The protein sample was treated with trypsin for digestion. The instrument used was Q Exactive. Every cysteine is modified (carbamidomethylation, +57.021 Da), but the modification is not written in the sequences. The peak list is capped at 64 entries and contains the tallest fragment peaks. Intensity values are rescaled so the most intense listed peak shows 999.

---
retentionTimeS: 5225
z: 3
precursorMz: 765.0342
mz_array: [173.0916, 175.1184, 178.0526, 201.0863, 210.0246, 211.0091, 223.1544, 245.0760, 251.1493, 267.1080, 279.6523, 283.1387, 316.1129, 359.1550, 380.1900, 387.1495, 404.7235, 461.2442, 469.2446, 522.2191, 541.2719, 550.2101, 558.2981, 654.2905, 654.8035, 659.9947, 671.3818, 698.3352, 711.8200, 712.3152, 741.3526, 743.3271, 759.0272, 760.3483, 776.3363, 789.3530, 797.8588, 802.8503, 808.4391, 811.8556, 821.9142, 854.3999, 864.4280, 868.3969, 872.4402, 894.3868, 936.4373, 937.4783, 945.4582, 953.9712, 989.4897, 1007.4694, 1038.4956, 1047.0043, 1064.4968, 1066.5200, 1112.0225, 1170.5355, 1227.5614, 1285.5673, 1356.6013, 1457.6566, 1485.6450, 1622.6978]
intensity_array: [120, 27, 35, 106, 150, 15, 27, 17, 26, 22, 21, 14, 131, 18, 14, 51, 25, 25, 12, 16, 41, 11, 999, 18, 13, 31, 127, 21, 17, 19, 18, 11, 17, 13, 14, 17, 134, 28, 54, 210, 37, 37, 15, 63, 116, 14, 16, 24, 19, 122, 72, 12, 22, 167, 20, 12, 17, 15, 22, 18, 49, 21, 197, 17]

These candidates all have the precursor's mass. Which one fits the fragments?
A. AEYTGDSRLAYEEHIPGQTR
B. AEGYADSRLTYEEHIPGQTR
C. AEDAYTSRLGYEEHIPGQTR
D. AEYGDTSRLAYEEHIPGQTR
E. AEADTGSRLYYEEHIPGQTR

AEDAYTSRLGYEEHIPGQTR, option C.

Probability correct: 0.99
Peak annotations: 173.0916 = a2, 175.1184 = y1, 201.0863 = b2, 223.1544 = internal HI-CO, 245.0760 = internal ED, 251.1493 = internal HI, 267.1080 = internal EH, 279.6523 = y5^2, 283.1387 = internal PGQ, 316.1129 = b3, 359.1550 = a4, 380.1900 = internal EHI, 387.1495 = b4, 404.7235 = y7^2, 461.2442 = y4, 469.2446 = y8^2, 522.2191 = a5, 541.2719 = y5-NH3, 550.2101 = b5, 558.2981 = y5, 659.9947 = y17^3, 671.3818 = y6, 698.3352 = y18^3, 741.3526 = y19^3, 743.3271 = b13^2, 759.0272 = prec-H2O^3, 802.8503 = b14-H2O^2, 808.4391 = y7, 811.8556 = b14^2, 821.9142 = y14^2, 868.3969 = b15^2, 872.4402 = y15^2, 894.3868 = b8, 936.4373 = b17-H2O^2, 937.4783 = y8, 945.4582 = y16-NH3^2, 953.9712 = y16^2, 989.4897 = y17^2, 1007.4694 = b9, 1038.4956 = y18-NH3^2, 1047.0043 = y18^2, 1064.4968 = b10, 1066.5200 = y9, 1227.5614 = b11, 1356.6013 = b12, 1457.6566 = a13, 1485.6450 = b13, 1622.6978 = b14